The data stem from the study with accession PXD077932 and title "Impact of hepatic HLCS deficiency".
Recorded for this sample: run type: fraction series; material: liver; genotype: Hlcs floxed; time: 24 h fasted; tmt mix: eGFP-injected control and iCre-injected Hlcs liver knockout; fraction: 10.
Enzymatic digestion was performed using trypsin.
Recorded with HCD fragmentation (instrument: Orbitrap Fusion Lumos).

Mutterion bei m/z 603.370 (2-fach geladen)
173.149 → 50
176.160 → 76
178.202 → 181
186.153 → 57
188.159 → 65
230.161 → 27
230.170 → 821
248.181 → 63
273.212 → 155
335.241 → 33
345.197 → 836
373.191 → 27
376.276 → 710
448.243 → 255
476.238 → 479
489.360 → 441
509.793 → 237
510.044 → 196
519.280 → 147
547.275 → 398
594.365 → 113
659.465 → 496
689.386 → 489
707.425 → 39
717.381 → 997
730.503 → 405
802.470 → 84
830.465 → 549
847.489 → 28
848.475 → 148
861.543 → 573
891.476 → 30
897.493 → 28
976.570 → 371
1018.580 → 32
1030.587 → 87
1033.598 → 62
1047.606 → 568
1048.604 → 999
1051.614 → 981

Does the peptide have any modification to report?
Yes. Modification entry: a TMT 6/10/11-plex tag on the N-terminus and a TMT 6/10/11-plex tag on K7.

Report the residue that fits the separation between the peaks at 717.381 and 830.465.
The gap comes to 113.084. The residue that fits is leucine or isoleucine (L/I), residue mass 113.084.

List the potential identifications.
(tmt)-DMAGLLK(tmt) 95%

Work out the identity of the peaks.
230.170 tag ion
345.197 b1
373.191 int(MAGL)
376.276 y1
448.243 a2
476.238 b2
489.360 y2
519.280 a3
547.275 b3
594.365 prec-18(2+)
659.465 y4
689.386 a5
717.381 b5
730.503 y5
802.470 a6
830.465 b6
861.543 y6

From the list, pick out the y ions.
y1, y2, y4, y5 and y6.

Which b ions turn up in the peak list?
b1, b2, b3, b5 and b6.